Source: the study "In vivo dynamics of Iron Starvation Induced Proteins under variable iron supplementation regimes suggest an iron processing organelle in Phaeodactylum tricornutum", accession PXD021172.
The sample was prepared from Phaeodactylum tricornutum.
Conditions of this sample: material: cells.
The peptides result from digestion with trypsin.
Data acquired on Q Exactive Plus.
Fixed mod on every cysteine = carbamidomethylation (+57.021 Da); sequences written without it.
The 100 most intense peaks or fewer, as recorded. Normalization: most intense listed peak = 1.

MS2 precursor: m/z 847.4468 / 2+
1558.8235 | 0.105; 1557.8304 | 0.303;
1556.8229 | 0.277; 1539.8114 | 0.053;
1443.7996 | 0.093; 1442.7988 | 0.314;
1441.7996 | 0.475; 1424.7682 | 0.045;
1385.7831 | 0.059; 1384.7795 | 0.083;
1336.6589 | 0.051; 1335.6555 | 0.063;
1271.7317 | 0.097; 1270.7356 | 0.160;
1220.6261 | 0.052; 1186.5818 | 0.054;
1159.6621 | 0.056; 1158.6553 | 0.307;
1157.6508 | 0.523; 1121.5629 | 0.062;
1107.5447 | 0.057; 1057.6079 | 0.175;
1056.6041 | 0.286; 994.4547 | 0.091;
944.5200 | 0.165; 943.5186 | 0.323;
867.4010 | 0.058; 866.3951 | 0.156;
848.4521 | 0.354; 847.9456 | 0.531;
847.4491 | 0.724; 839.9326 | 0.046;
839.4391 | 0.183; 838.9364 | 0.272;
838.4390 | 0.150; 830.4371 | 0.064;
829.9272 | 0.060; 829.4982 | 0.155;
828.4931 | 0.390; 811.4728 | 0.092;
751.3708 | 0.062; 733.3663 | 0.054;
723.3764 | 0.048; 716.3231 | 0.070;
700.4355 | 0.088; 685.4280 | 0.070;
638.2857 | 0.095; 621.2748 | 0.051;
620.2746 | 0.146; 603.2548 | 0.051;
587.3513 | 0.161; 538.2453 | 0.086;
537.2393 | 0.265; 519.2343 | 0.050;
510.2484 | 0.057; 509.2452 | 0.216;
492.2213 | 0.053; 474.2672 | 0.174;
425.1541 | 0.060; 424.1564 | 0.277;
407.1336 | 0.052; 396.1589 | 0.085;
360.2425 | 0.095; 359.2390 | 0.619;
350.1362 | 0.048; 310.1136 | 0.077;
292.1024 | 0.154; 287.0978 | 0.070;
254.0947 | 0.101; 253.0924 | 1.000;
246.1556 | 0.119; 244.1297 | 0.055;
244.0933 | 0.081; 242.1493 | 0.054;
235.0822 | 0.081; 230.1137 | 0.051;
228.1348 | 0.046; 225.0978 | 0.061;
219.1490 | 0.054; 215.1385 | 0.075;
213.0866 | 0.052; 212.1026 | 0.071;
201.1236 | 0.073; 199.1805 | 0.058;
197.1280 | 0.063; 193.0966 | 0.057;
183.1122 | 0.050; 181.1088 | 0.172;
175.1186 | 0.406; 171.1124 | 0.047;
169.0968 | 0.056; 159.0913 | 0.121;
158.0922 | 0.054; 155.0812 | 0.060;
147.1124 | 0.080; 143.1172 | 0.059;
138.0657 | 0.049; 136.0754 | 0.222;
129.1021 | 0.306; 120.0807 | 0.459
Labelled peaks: 158.0922 -> y1-NH3 | 175.1186 -> y1 | 197.1280 -> internal-LT-H2O | 215.1385 -> internal-LT | 225.0978 -> a2 | 228.1348 -> internal-NL | 235.0822 -> b2-H2O | 242.1493 -> internal-QI | 244.0933 -> internal-DQ | 246.1556 -> y2 | 253.0924 -> b2 | 254.0947 -> b2+i | 287.0978 -> internal-DGN | 292.1024 -> b3-H2O | 310.1136 -> b3 | 359.2390 -> y3 | 360.2425 -> y3+i | 396.1589 -> a4 | 407.1336 -> b4-NH3 | 424.1564 -> b4 | 474.2672 -> y4 | 509.2452 -> a5 | 510.2484 -> a5+i | 519.2343 -> b5-H2O | 537.2393 -> b5 | 538.2453 -> b5+i | 587.3513 -> y5 | 620.2746 -> b6-H2O | 621.2748 -> b6-H2O+i | 638.2857 -> b6 | 700.4355 -> y6 | 723.3764 -> a7 | 733.3663 -> b7-H2O | 751.3708 -> b7 | 811.4728 -> y7-NH3 | 828.4931 -> y7 | 829.4982 -> y7+i | 838.4390 -> precursor-H2O²⁺ | 838.9364 -> precursor-NH3²⁺ | 839.4391 -> precursor-NH3²⁺+i | 847.4491 -> precursor²⁺ | 847.9456 -> precursor²⁺+i | 848.4521 -> precursor²⁺+2i | 866.3951 -> b8 | 867.4010 -> b8+i | 943.5186 -> y8 | 944.5200 -> y8+i | 994.4547 -> b9 | 1056.6041 -> y9 | 1057.6079 -> y9+i | 1107.5447 -> b10 | 1157.6508 -> y10 | 1158.6553 -> y10+i | 1159.6621 -> y10+2i | 1220.6261 -> b11 | 1270.7356 -> y11 | 1271.7317 -> y11+i | 1335.6555 -> b12 | 1336.6589 -> b12+i | 1384.7795 -> y12 | 1385.7831 -> y12+i | 1424.7682 -> y13-NH3 | 1441.7996 -> y13 | 1442.7988 -> y13+i | 1443.7996 -> y13+2i | 1539.8114 -> y14-NH3 | 1556.8229 -> y14 | 1557.8304 -> y14+i | 1558.8235 -> y14+2i
Peptide matches:
1) HDGNLTLDQIIDIAR | almost certain
Mods: none | Chemical formula: C72H120N22O25 | Calculated mass: 1692.8795 Da | Mass error: -0.3 ppm | Intensity explained: 82% | Bond coverage: 14 of 14 | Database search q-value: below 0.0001 | Organism: Phaeodactylum tricornutum